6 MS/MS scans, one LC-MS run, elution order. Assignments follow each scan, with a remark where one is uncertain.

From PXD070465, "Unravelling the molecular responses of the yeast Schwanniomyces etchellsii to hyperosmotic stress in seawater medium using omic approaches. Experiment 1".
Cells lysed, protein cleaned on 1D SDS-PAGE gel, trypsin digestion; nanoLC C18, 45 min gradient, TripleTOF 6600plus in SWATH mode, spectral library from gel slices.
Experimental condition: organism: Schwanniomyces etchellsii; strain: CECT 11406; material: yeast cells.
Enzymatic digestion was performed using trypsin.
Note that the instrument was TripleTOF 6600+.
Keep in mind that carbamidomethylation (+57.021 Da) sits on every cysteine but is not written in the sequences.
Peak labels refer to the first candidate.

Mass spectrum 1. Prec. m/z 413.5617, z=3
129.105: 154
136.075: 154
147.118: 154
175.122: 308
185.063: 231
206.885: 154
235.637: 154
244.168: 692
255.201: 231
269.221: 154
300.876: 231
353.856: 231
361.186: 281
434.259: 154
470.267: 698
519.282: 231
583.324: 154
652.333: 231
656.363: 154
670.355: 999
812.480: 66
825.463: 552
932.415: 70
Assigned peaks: no ion series assigned
Peptide call: unidentified

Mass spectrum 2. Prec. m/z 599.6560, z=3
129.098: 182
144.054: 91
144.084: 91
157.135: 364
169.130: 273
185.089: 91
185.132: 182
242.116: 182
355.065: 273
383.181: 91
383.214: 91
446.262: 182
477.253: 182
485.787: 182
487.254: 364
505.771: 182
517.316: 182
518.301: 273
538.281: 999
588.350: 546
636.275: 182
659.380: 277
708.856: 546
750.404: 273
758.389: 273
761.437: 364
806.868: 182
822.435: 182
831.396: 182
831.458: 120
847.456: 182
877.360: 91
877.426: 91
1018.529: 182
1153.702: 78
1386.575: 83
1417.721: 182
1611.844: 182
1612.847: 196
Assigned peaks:
* 538.281 = y16³⁺
* 708.856 = y14²⁺
* 157.135 = a2
* 487.254 = y5
* 758.389 = y15²⁺
* 1612.847 = y16
* 185.132 = b2
Peptide call: ALPVEETINGASKPSAGR (weak, 60%)

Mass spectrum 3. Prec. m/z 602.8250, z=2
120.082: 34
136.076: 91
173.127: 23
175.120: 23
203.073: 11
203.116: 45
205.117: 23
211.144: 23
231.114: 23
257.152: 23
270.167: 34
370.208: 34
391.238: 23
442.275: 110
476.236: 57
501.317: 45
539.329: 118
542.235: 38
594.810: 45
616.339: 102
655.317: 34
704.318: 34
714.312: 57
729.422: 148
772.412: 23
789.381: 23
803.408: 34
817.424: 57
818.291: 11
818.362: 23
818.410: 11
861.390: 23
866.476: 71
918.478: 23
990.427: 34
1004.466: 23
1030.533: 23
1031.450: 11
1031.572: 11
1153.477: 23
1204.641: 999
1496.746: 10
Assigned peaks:
* 1204.641 = parent
* 729.422 = y6
* 616.339 = y5
* 866.476 = y7
* 501.317 = y4
* 175.120 = y1
* 1030.533 = b9
Peptide call: [-17.0265]-QVQHLDNLVR (strong, 85%)

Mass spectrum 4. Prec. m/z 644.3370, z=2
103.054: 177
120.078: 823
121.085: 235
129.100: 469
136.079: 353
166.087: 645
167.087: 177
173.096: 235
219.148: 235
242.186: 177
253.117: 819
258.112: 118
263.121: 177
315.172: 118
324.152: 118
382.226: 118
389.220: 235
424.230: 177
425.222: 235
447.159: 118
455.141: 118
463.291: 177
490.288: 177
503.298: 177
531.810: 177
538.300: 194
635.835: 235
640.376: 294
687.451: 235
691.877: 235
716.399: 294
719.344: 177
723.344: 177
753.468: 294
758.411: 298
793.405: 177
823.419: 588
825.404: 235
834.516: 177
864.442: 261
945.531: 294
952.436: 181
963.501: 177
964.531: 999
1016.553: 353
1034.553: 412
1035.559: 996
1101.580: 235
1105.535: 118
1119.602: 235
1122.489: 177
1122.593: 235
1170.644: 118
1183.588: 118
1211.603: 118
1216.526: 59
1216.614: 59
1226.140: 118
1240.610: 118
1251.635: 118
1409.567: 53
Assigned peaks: no ion series assigned
Peptide call: unassigned

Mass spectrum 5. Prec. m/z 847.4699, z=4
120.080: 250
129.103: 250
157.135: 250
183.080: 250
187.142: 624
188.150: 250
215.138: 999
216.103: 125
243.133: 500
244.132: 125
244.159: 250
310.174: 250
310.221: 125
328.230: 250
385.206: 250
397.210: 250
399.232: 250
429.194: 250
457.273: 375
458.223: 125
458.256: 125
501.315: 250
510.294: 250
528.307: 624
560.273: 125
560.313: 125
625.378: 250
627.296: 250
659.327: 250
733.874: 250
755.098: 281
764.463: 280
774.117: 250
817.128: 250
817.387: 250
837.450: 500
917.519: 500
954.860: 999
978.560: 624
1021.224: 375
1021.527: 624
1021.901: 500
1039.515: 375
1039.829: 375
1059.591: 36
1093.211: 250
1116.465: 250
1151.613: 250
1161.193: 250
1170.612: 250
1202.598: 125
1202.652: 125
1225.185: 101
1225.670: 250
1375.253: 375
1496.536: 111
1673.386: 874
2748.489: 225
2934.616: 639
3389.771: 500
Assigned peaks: no ion series assigned
Peptide call: not identified

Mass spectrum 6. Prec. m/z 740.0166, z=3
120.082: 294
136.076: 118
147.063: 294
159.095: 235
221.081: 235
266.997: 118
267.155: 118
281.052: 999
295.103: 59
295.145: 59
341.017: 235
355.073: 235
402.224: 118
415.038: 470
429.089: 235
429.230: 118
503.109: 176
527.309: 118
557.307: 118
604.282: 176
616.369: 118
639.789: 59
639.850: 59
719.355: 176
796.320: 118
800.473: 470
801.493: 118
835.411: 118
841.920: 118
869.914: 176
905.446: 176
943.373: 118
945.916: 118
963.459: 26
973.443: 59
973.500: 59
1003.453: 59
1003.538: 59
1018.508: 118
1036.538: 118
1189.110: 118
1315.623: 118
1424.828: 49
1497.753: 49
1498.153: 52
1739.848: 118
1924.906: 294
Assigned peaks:
* 120.082 = imm F
* 159.095 = imm W
* 136.076 = imm Y
* 841.920 = b14²⁺
* 1739.848 = b15
* 963.459 = y17²⁺
Peptide call: EYWVGFARASLKNCGCGSR (weak, 40%)